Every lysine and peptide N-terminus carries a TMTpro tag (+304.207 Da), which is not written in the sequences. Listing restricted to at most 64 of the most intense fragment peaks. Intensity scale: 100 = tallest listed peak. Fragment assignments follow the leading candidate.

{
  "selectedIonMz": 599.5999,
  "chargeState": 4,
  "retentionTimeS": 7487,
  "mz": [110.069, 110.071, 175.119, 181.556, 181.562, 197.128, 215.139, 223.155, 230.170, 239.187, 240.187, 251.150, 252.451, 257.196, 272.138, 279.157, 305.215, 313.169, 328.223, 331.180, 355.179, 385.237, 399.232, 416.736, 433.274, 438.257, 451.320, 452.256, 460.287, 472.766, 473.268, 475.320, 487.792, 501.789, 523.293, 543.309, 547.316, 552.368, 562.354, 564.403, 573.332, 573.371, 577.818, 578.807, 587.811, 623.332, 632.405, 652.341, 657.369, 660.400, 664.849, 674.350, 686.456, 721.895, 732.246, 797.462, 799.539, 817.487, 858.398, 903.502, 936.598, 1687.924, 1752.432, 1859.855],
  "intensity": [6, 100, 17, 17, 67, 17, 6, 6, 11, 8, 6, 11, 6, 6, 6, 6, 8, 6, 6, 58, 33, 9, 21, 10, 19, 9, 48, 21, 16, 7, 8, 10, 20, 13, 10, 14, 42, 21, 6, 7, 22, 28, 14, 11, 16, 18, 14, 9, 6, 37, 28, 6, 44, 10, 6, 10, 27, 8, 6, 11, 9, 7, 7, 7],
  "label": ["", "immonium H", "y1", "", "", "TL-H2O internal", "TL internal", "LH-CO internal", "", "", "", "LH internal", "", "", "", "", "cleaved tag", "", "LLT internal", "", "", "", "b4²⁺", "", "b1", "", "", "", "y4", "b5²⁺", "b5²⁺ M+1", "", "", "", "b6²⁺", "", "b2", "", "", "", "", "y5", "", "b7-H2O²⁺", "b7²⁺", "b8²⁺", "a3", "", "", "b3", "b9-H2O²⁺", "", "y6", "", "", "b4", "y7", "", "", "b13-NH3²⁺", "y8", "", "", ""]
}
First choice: QNLHFTEATLHLLLTLAR - 99%
Precursor error: -0.1 ppm
Explained intensity: 51%
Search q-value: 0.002
Protein match: Nucleoporin NUP188 (NUP188, Q5SRE5)
Residues: 1328-1345
Stretches of unproven order: T9-L10, T15-A17

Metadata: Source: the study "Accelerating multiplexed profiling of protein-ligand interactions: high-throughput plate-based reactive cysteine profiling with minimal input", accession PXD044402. Sample from Homo sapiens. Recorded for this sample: strain: HEK293T; material: cell lysate; extract: DBIA-labelled cysteine peptides, streptavidin enrichment. Proteins were subjected to digestion with trypsin. Instrument and fragmentation method: Orbitrap Eclipse, HCD.